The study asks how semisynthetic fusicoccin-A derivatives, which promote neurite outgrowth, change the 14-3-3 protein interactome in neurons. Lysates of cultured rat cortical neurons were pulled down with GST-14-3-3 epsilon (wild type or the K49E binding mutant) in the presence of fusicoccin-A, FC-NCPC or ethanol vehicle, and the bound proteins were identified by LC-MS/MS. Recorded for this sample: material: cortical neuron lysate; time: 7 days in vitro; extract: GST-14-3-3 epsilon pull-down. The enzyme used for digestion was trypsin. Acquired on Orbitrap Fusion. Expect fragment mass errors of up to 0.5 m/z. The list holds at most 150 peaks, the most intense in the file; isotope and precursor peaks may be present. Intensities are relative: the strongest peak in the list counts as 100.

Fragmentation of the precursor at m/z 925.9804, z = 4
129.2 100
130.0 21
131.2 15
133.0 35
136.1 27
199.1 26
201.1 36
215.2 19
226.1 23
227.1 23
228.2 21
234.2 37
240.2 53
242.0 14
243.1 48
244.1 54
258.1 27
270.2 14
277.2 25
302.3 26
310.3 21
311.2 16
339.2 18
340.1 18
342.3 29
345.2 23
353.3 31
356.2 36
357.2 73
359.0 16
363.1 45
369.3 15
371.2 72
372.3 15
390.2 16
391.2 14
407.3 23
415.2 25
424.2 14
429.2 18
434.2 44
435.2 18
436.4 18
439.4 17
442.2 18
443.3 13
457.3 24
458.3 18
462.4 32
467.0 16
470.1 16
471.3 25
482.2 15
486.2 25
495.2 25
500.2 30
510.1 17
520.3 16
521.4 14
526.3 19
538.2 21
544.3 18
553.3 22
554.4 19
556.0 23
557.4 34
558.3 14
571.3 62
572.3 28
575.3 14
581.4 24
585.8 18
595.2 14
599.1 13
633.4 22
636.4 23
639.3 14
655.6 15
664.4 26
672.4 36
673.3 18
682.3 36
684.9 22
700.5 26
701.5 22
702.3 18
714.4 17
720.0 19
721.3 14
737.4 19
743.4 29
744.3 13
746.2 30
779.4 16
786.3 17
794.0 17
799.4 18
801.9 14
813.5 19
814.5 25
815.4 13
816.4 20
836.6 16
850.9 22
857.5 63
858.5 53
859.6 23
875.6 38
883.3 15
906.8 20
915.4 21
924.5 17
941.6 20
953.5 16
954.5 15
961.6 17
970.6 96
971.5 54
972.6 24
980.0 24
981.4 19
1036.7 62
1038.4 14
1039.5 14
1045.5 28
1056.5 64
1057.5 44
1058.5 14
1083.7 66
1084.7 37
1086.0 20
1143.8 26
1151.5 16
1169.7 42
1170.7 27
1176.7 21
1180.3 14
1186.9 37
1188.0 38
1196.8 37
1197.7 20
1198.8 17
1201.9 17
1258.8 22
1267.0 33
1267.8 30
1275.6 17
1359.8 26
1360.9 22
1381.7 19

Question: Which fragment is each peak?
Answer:
| m/z | ion |
|---|---|
| 129.2 | y1-H2O |
| 136.1 | Imm-Y |
| 234.2 | y2 |
| 258.1 | b2 |
| 353.3 | b3-H2O |
| 363.1 | y3 |
| 371.2 | b3 |
| 372.3 | b3+i |
| 434.2 | y4 |
| 435.2 | y4+i |
| 500.2 | b4 |
| 553.3 | b5-H2O or y5-H2O |
| 571.3 | y5 or b5 |
| 672.4 | y6 |
| 673.3 | y6+i |
| 743.4 | y7 |
| 744.3 | y7+i |
| 813.5 | b7 |
| 857.5 | y8 |
| 941.6 | b8 |
| 970.6 | y9 |
| 971.5 | y9+i |
| 1056.5 | b9 |
| 1057.5 | b9+i |
| 1083.7 | y10 |
| 1084.7 | y10+i |
| 1086.0 | y19²⁺ |
| 1169.7 | b10 |
| 1170.7 | b10+i |
| 1186.9 | y21²⁺ |
| 1196.8 | y11 |
| 1197.7 | y11+i |
| 1267.0 | y22²⁺ |
| 1359.8 | y12 |
| 1360.9 | y12+i |

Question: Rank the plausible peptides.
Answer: EKIEAELQDIC[+57.0215]SDVLELLDKYLILNATHAESK (confidence 0.98)

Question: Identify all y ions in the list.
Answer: y2, y3, y4, y6, y7, y8, y9, y10, y11, y12, y19, y21 and y22.

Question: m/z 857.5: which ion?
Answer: The ion y8 gives the peak at m/z 857.5; it corresponds to the last 8 residues (NATHAESK), charge 1+.

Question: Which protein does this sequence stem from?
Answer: 14-3-3 protein beta/alpha (Ywhab, P35213), residues 86 to 117.

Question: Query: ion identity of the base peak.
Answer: m/z 129.2 represents y1-H2O, namely the last residue (K), charge 1+ after loss of water.